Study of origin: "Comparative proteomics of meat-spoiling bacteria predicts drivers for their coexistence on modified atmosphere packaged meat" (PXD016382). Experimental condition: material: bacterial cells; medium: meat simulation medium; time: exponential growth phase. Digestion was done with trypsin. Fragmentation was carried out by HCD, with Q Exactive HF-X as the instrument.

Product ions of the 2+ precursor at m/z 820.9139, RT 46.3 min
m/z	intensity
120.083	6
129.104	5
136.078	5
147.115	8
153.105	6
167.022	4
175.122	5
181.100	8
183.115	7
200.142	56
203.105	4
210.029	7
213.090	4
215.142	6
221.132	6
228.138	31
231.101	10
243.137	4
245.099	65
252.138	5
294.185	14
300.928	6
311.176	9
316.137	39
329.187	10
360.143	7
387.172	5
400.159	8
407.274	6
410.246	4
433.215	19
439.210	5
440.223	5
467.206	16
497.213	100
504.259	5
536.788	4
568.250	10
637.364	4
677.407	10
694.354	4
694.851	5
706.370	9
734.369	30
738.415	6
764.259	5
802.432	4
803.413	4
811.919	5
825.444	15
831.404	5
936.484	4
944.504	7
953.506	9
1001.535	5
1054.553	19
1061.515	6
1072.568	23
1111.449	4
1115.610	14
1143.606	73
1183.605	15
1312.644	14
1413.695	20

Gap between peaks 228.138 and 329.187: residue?
Gap: 101.049 | Match: threonine (T) | Residue mass: 101.048

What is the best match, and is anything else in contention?
#1 NLTEETQSTTEIFK (almost certain)

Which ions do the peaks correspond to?
| m/z | ion |
|---|---|
| 147.115 | y1 |
| 294.185 | y2 |
| 407.274 | y3 |
| 637.364 | y5 |
| 738.415 | y6 |
| 825.444 | y7 |
| 953.506 | y8 |
| 1054.553 | y9 |
| 1183.605 | y10 |
| 1312.644 | y11 |
| 1413.695 | y12 |
| 228.138 | b2 |
| 329.187 | b3 |
| 129.104 | y1-18 |
| 936.484 | y8-17 |
| 311.176 | b3-18 |
| 440.223 | b4-18 |
| 200.142 | a2 |
| 360.143 | internal TEE |
| 120.083 | immonium F |

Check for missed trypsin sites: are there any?
Missed cleavages: none.

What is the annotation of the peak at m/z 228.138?
That peak, m/z 228.138, is b2: the first 2 residues (NL), charge 1+.

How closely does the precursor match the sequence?
Using the theoretical m/z of 820.9043, one obtains an error of +11.7 ppm.

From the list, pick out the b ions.
b2 and b3.